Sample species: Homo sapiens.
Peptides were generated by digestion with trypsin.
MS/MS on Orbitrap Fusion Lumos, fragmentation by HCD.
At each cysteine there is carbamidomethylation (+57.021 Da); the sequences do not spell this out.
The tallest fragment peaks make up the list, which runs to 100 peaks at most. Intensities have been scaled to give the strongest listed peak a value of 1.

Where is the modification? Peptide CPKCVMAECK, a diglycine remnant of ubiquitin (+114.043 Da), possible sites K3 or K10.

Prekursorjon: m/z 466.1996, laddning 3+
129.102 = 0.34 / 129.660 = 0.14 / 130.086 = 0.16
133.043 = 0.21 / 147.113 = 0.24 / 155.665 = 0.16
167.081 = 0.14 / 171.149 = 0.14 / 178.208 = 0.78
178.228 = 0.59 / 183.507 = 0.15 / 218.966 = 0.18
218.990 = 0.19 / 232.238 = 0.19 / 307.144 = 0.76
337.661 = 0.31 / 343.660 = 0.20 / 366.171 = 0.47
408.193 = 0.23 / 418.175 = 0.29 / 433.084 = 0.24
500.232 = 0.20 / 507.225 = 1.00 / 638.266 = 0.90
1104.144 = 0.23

Site = K3; peptide = CPK(+114.04)CVMAECK. Putting the modification on K3 matches y_2 at 307.144, y_4 at 507.225 and y_5 at 638.266; putting it on K10 does not.

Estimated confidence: very high
Matched peaks: 147.113 y_1 | 307.144 y_2 | 507.225 y_4 | 638.266 y_5 | 500.232 b_3 | 129.102 y_1-H2O | 130.086 y_1-NH3 | 418.175 y_3-H2O | 133.043 a_1